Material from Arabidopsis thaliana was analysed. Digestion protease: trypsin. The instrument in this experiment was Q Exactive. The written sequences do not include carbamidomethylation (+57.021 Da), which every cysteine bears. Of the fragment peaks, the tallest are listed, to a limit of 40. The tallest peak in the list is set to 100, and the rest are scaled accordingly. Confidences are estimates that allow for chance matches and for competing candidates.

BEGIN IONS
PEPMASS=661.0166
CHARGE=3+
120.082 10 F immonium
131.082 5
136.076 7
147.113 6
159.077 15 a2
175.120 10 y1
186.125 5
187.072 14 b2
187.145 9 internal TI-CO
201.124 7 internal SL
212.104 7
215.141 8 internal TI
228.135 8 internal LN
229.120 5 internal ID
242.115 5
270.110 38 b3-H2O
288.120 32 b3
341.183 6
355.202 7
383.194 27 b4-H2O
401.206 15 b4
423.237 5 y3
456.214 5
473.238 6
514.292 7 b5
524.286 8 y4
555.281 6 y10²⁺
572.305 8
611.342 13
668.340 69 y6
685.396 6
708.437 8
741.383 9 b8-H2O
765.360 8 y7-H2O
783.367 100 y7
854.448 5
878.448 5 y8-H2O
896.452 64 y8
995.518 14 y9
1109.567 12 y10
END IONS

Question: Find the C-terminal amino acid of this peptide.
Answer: R, arginine.

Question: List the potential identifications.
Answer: DATIITGSLNVIDGSTTFR - firm, 99%

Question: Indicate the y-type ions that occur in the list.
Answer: y1, y3, y4, y6, y7, y8, y9 and y10.

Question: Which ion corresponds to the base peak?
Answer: m/z 783.367 is due to y7, that is, the last 7 residues (DGSTTFR), charge 1+.

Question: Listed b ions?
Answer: b2, b3, b4 and b5.

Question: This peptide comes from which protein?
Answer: Pectinesterase/pectinesterase inhibitor 18 (PME18, Q1JPL7), residues 305 to 323; it is shared, with other genes numbering 3.